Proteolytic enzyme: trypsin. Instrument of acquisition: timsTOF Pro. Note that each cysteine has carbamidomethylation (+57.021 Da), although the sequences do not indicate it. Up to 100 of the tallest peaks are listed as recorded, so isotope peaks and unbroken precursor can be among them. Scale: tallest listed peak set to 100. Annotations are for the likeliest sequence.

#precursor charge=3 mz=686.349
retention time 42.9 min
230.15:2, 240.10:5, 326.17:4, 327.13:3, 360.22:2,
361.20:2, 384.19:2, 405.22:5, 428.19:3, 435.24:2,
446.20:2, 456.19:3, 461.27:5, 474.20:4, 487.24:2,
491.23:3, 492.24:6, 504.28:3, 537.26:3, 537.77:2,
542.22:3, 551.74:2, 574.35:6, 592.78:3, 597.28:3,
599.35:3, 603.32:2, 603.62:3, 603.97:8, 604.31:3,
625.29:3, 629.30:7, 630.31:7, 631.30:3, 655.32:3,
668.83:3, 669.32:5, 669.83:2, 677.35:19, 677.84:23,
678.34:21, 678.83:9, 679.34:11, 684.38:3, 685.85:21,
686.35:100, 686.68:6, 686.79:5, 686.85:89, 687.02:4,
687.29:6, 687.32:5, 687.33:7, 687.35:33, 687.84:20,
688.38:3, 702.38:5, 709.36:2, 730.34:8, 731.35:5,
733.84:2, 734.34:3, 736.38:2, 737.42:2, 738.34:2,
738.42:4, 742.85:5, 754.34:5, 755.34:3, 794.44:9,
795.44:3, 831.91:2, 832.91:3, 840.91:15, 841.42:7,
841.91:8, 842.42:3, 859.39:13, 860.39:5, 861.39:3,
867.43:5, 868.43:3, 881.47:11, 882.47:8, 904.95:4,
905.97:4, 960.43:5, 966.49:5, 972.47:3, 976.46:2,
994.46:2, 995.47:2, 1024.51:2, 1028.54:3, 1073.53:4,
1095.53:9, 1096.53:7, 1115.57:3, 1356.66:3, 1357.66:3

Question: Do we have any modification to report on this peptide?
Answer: The answer is no.

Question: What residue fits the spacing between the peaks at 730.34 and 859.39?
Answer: Spacing 129.05 -> glutamate (E), residue mass 129.04.

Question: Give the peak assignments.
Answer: y2 at 361.20; y3 at 492.24; y4 at 629.30; y5 at 730.34; y6 at 859.39; y7 at 972.47; y8 at 1073.53; y8++ at 537.26; y11++ at 678.34; y12++ at 742.85; y14++ at 840.91; y15++ at 904.95; b6 at 702.38; y9-NH3++ at 592.78; y11-H2O++ at 669.32; y12-H2O++ at 733.84; y12-NH3++ at 734.34; y14-H2O++ at 831.91; b6-H2O at 684.38; prec+++ at 686.35; internal PVE at 326.17; internal PGQT at 384.19; y8++ isotope at 537.77; y11++ isotope at 678.83; y11++ 2nd isotope at 679.34; prec+++ isotope at 686.68; prec+++ 2nd isotope at 687.02; y5 isotope at 731.35; y14++ isotope at 841.42; y14++ 2nd isotope at 841.91; y14++ 3rd isotope at 842.42; y6 isotope at 860.39; y6 2nd isotope at 861.39

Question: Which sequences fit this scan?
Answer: FTKPVEPGQTIETHMWR
Match probability: 0.99

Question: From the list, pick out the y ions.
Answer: y2, y3, y4, y5, y6, y7, y8, y11, y12, y14 and y15.

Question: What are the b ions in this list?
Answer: b6.

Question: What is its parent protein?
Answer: Peroxisomal multifunctional enzyme type 2 (EDS130_LOCUS2147, A0A813P1M9, Adineta ricciae), residues 542 to 558 (other genes whose proteins hold it: 2).

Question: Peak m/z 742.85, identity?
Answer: m/z 742.85 is y12++: the last 12 residues (EPGQTIETHMWR), charge 2+.